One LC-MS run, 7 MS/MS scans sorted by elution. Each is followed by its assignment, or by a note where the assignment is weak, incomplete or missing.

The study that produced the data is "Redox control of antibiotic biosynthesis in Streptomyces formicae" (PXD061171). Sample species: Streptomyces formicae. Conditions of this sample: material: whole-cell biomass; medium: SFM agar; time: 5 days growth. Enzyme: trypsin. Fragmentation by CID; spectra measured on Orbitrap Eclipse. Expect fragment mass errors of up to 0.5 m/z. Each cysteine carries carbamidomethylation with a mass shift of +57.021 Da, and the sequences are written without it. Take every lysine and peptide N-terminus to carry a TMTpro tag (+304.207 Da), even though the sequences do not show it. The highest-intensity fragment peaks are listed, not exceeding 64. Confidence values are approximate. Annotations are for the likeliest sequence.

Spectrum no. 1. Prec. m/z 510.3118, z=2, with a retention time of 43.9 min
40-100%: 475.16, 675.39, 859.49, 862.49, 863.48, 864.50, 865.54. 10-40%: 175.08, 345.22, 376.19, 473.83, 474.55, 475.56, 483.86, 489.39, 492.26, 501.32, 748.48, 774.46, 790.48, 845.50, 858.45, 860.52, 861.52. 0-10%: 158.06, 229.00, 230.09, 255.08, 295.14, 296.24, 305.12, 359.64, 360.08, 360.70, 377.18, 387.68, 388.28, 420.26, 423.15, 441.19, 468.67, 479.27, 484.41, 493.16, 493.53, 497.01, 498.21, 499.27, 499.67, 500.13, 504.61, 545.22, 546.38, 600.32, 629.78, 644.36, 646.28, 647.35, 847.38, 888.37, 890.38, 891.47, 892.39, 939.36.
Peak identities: y1 +R = 175.08 | y3 +VA = 345.22 | y5 +AE = 545.22 | y6 +V = 644.36 | b1 +A = 376.19 | b2 +V = 475.16 | b3 +A = 546.38 | b4 +E = 675.39 | b5 +V = 774.46 | b6 +A = 845.50 | y1-NH3 = 158.06 | a4 = 647.35 | p-H2O²⁺ = 501.32
Putative IDs:
1. AVAEVAR [fairly high]

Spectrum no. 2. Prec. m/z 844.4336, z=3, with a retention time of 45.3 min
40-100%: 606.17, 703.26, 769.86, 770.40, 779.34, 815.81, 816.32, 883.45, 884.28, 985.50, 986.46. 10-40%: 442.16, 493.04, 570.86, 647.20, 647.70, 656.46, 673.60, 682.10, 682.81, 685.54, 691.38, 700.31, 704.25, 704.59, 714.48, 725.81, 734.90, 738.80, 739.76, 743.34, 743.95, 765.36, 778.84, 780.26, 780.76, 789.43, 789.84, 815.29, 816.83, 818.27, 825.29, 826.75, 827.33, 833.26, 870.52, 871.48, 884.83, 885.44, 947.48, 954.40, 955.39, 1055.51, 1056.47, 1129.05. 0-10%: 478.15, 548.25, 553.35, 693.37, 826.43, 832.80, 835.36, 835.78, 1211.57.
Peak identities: none
Putative IDs: unknown

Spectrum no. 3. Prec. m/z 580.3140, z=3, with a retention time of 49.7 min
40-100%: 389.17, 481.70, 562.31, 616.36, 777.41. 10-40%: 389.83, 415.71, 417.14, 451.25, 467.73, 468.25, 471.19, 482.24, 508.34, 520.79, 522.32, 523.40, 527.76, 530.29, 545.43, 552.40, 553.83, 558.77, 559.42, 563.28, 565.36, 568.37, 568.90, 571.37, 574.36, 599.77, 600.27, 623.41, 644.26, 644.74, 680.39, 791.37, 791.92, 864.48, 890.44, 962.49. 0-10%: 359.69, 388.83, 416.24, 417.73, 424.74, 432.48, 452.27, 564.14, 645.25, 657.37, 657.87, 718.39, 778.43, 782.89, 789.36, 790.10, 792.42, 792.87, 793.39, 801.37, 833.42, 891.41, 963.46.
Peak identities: none
Putative IDs: none found

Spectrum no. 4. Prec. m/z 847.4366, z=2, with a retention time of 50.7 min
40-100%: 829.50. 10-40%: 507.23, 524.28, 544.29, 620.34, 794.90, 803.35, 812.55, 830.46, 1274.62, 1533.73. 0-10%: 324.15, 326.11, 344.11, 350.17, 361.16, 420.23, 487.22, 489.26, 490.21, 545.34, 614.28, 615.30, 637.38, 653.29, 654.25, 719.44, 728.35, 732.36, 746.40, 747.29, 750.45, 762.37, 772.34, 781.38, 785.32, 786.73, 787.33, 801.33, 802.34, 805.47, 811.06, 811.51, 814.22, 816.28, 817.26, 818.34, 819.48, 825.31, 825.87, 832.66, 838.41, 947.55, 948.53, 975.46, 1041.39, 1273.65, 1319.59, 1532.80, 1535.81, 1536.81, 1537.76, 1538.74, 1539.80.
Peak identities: none
Putative IDs: no reliable match

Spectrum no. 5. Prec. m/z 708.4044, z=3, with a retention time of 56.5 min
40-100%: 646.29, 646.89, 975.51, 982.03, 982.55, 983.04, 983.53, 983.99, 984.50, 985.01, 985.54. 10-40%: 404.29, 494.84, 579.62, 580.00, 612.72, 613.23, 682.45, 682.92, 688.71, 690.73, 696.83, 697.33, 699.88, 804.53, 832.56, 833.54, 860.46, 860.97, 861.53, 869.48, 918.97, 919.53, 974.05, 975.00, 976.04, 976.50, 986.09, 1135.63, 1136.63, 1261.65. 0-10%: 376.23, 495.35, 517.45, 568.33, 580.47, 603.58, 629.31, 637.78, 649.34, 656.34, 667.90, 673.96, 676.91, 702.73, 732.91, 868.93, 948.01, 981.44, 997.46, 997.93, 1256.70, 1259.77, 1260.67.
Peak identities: y9 = 981.44 | y11 +PG = 1135.63 | y11²⁺ = 568.33 | y12²⁺ +R = 646.29 | b1 +V = 404.29 | b2 +I = 517.45 | b5 +SID = 832.56 | b6²⁺ +R = 494.84 | b9 +PGN = 1256.70 | b9²⁺ = 629.31 | b10²⁺ +H = 697.33 | b11²⁺ +A = 732.91 | b14²⁺ +SAN = 868.93 | b14³⁺ = 580.00 | b15²⁺ +V = 918.97 | b16²⁺ +I = 975.51 | a1 = 376.23 | p-H2O³⁺ = 702.73 | b5 M+1 = 833.54
Putative IDs:
1. VISIDRPGNHASANVIR [fairly high]

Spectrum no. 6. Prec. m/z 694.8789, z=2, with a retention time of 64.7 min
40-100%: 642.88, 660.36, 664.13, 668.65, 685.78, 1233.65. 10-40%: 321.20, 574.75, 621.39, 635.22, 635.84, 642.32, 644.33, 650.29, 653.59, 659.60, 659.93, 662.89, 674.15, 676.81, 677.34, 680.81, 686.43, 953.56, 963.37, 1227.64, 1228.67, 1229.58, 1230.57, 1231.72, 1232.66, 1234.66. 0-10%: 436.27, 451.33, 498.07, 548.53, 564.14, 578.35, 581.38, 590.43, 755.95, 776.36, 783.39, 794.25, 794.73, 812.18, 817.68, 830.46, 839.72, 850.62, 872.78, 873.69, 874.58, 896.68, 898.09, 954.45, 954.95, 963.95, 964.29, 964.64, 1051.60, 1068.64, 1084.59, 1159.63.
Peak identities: y7 = 783.39 | y9 +GI = 953.56 | b1 +M = 436.27 | b5 = 794.25 | b7 +VA = 964.64 | b8 +S = 1051.60 | y2-NH3 = 321.20 | b5-H2O = 776.36 | p-H2O²⁺ = 685.78 | y9 M+1 = 954.45
Putative IDs:
1. MGISTVASYR [medium]

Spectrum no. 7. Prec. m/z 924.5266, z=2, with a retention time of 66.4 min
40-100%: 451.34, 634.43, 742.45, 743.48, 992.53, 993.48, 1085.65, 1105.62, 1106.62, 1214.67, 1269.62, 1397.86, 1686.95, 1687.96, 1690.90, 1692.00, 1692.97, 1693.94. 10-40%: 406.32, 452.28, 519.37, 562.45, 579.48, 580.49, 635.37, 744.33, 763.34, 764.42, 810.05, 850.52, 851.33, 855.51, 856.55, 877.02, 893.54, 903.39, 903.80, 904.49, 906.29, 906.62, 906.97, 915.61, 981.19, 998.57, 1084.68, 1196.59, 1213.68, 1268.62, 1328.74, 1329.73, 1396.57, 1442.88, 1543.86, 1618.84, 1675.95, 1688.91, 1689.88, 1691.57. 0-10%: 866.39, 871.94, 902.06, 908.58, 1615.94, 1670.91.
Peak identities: none
Putative IDs: not identified